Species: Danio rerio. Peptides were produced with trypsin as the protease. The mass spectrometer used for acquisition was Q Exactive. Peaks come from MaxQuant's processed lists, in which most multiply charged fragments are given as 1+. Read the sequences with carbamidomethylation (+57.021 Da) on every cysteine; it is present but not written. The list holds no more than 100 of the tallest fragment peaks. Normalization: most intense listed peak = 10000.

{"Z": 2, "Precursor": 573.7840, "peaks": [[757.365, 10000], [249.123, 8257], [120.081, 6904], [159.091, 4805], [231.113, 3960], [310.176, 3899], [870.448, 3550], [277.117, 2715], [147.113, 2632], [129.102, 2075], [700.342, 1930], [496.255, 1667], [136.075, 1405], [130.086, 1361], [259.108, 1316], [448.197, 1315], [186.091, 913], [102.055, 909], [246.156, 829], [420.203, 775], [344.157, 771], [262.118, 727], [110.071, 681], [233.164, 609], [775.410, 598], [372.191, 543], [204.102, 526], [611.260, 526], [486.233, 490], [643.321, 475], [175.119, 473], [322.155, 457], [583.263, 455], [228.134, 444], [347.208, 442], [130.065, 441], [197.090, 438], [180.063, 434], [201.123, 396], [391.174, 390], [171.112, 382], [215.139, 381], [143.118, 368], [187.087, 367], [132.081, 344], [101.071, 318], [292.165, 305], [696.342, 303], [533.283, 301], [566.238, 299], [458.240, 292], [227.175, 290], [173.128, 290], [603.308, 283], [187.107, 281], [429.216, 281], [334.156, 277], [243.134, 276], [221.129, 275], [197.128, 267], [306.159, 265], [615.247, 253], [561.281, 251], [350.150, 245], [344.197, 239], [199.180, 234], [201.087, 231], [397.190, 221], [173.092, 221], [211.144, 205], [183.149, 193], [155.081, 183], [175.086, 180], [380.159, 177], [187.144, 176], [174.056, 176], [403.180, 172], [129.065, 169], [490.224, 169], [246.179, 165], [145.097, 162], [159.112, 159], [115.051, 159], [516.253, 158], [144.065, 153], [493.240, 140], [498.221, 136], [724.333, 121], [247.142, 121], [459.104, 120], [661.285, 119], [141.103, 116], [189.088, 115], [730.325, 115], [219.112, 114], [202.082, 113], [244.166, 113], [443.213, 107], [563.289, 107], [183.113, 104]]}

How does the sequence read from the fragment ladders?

The precursor sits at m/z 573.7840 with charge 2+, so the neutral mass is 1145.553 Da.

y ions: C-terminus first, starting mass water plus a proton (19.018):
y1 147.113: +128.095 = K
y2 310.176: +163.063 = Y
y3 496.255: +186.079 = W
y4 643.321: +147.066 = F
y5 700.342: +57.021 = G
y6 757.365: +57.023 = G
y7 870.448: +113.083 = L/I
MH+ exceeds the last y ion by 276.11, corresponding to maybe E + F; order not shown

Result: <276.11>LGGFWYK, incomplete where a mass is shown. L = Leu or Ile.

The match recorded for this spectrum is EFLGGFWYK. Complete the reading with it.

276.11 Da is EF, whose residues add up to 276.111.
Its calculated mass is 1145.555 Da, and the precursor gives 1145.553.

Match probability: 0.99
Ion assignments: y1 +K = 147.113, y2 +Y = 310.176, y3 +W = 496.255, y4 +F = 643.321, y5 +G = 700.342, y6 +G = 757.365, y7 +L = 870.448, b2 +EF = 277.117, y1-H2O = 129.102, y1-NH3 = 130.086, y2-H2O = 292.165, b2-H2O = 259.108, b3-H2O = 372.191, b4-H2O = 429.216, b5-H2O = 486.233, a1 = 102.055, a2 = 249.123, int(GG) = 115.051, int(LG-CO) = 143.118, int(LG) = 171.112, int(LGG) = 228.134, int(GGF) = 262.118, int(FW-CO) = 306.159, int(WY-CO) = 322.155, int(FW) = 334.156, int(WY) = 350.150, int(GFW) = 391.174, int(GGFW) = 448.197, imm. F = 120.081, imm. Y = 136.075, imm. W = 159.091